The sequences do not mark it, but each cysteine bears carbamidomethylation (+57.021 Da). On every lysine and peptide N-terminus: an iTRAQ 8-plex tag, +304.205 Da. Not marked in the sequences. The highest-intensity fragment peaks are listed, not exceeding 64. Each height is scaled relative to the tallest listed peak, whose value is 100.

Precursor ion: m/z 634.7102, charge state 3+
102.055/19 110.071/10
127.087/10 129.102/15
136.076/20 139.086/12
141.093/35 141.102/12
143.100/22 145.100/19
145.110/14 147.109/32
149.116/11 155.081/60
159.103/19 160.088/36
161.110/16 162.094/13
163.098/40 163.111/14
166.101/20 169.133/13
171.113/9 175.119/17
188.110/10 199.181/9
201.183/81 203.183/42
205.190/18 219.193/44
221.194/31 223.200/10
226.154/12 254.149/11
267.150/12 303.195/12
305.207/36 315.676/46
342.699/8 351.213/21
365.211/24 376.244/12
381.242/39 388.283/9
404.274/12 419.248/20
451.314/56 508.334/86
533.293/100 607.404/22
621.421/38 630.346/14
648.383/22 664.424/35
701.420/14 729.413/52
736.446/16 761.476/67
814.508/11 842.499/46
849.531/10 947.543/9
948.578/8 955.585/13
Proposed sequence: NNPVLIGEPGVGK (very strong)
Mass error: -5.7 ppm
Backbone bonds with an ion: 11 of 12
Stretches of unproven order: G7-E8
Annotated peaks: 102.055 is Imm-E; 254.149 is internal-PGV; 305.207 is tag ion; 381.242 is y5²⁺; 419.248 is b1; 451.314 is y1; 508.334 is y2; 533.293 is b2; 607.404 is y3; 630.346 is b3; 664.424 is y4; 701.420 is a4; 729.413 is b4; 761.476 is y5; 814.508 is a5; 842.499 is b5; 947.543 is y7; 955.585 is b6

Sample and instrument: The sample was taken from Microcystis aeruginosa. Recorded for this sample: strain: FACHB-905; material: cells; medium: BG-11 with varied phosphorus; time: 7 days; mixed conditions: phosphorus 5.4 mg/L (2 replicates), 0.054 mg/L (3 replicates), 0 mg/L (3 replicates); fraction: SCX fraction 10. The digest was prepared with trypsin. Spectra were recorded on Q Exactive HF using HCD fragmentation.